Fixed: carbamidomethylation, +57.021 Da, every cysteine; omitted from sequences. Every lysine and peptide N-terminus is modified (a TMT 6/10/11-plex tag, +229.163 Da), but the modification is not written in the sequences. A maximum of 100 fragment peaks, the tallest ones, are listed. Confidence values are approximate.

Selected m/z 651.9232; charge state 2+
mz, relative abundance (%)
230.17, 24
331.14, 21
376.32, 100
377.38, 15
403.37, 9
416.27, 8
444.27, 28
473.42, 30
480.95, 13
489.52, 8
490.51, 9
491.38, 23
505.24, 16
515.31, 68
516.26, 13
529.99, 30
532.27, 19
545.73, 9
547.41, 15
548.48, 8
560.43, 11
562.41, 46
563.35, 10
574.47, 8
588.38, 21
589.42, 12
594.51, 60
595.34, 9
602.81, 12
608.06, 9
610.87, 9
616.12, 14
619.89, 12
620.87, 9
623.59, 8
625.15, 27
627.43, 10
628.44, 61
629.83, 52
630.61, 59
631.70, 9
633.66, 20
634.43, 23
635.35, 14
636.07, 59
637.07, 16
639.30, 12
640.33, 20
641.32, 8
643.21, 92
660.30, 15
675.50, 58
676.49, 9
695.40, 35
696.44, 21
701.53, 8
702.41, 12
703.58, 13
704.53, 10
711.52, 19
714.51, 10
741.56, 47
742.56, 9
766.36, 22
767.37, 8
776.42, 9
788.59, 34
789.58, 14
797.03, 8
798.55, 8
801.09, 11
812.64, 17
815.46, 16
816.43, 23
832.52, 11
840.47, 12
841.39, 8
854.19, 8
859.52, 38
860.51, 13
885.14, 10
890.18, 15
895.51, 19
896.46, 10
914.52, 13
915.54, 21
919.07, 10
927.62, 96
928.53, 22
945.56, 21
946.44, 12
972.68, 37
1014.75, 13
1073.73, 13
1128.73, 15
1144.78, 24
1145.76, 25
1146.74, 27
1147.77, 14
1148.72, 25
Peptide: TLAILADK
How sure: 99%
Runners-up: none found
Chemical formula: C54[13C]8H109N11[15N]2O16
Theoretical neutral mass: 1301.8324 Da
Error: -0.4 ppm
Bond coverage: 7 of 7
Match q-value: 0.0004
Source protein: Inositol polyphosphate-4-phosphatase type I A (Inpp4a, Q9EPW0)
Position in protein: 448-455
Species: Mus musculus
Measured neutral mass: 1301.832 Da
Matched peaks:
376.32 → y1
491.38 → y2
562.41 → y3
675.50 → y4
788.59 → y5
859.52 → y6
972.68 → y7
331.14 → b1
444.27 → b2
515.31 → b3
628.44 → b4
741.56 → b5
812.64 → b6
927.62 → b7
416.27 → a2
643.21 → precursor-H2O++
377.38 → y1 isotope
516.26 → b3 isotope
563.35 → y3 isotope
676.49 → y4 isotope
742.56 → b5 isotope
789.58 → y5 isotope
860.51 → y6 isotope
928.53 → b7 isotope

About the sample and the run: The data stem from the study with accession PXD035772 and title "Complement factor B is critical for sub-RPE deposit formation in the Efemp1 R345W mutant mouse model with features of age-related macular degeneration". Sampled organism(s): Mus musculus. The enzyme used for digestion was trypsin. Fragmentation was carried out by CID, with Orbitrap Fusion Lumos as the instrument. Low-resolution MS/MS; allow 0.5 m/z on fragment masses.